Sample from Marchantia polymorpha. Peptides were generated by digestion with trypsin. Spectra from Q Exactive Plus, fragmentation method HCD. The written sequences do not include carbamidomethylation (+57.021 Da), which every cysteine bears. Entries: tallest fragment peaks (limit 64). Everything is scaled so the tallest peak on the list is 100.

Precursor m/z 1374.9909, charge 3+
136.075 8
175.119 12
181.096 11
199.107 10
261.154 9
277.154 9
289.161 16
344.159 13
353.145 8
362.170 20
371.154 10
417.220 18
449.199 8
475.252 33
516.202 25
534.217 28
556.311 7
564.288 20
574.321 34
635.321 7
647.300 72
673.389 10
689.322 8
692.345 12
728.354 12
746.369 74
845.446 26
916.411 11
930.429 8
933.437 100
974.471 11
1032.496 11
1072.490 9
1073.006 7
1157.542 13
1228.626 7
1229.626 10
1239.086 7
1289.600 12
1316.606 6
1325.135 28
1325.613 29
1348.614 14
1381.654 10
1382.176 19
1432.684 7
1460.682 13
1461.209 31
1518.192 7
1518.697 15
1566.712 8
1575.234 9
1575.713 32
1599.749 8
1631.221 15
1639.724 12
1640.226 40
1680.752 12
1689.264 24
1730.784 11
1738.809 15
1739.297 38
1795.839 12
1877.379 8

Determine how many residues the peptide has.
38 residues.

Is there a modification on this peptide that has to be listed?
Negative.

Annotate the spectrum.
[(261.154, "y(2) +NK"), (689.322, "y(6)"), (933.437, "y(8) +PF"), (1032.496, "y(9) +V"), (1348.614, "y(12) +GCV"), (930.429, "y(16)++"), (1072.490, "y(19)++ +NAV"), (1157.542, "y(21)++ +GI"), (1239.086, "y(22)++ +Y"), (1289.600, "y(23)++ +T"), (1325.135, "y(24)++ +A"), (1381.654, "y(25)++ +L"), (1460.682, "y(27)++ +GT"), (1518.192, "y(28)++ +D"), (1575.234, "y(29)++ +N"), (1639.724, "y(30)++ +E"), (1689.264, "y(31)++ +V"), (1738.809, "y(32)++ +V"), (371.154, "b(4)"), (534.217, "b(5) +Y"), (647.300, "b(6) +L"), (746.369, "b(7) +V"), (845.446, "b(8) +V"), (974.471, "b(9) +E"), (916.411, "y(8)-NH3"), (1316.606, "y(24)-NH3++"), (1566.712, "y(29)-NH3++"), (1631.221, "y(30)-NH3++"), (1680.752, "y(31)-NH3++"), (353.145, "b(4)-H2O"), (516.202, "b(5)-H2O"), (728.354, "b(7)-H2O"), (181.096, "internal PT-H2O"), (199.107, "internal PT"), (277.154, "internal YL"), (344.159, "internal PTY-H2O"), (362.170, "internal PTY"), (475.252, "internal PTYL"), (574.321, "internal PTYLV"), (673.389, "internal PTYLVV"), (136.075, "imm. Y"), (1518.697, "y(28)++ iso1"), (1640.226, "y(30)++ iso1"), (1739.297, "y(32)++ iso1")]

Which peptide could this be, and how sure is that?
GDPTYLVVENDGTLATYGINAVCTHLGCVVPFNNAENK (near certain, 99%)

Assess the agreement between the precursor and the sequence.
The error is +1.1 ppm, given a calculated m/z of 1374.9894.

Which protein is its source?
plastoquinol--plastocyanin reductase (AXG93_3384s1660, A0A176WH77), residues 135 to 172.

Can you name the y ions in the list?
y2, y6, y8, y9, y12, y16, y19, y21, y22, y23, y24, y25, y27, y28, y29, y30, y31 and y32.